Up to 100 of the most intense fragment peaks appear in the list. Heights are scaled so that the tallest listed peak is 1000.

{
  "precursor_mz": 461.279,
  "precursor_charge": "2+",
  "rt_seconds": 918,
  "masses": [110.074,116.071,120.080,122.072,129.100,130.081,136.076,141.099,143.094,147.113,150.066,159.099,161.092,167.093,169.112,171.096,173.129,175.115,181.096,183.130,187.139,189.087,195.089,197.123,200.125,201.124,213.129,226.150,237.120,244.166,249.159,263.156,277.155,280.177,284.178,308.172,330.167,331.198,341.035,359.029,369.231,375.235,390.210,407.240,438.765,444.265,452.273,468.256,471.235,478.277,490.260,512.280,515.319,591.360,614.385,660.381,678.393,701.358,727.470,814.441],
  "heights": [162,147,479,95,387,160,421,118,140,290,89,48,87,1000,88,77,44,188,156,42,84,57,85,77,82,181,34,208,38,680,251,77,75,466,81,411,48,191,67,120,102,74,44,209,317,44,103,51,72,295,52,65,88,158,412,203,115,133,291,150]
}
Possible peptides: {"H(cam)LVALSPK": "70%", "(cam)-HLVALSPK": "20%"}
Protein match: Corticosteroid-binding globulin (SERPINA6, P08185) | Location: 53-60 | Observed mass: 920.543 Da
Peak identities (first sequence):
- 147.113: y1
- 167.093: a1
- 173.129: int(LS-CO)
- 201.124: int(LS)
- 244.166: y2
- 249.159: y5-H2O++
- 280.177: a2
- 308.172: b2
- 331.198: y3
- 407.240: b3
- 452.273: precursor-H2O++
- 478.277: b4
- 515.319: y5
- 591.360: b5
- 614.385: y6
- 660.381: b6-H2O
- 678.393: b6
- 727.470: y7

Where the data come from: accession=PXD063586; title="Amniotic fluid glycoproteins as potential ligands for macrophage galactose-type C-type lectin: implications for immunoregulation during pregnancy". This sample is of Homo sapiens origin. Sample details: material: amniotic fluid. Digested with trypsin. Spectra from Orbitrap Exploris 480.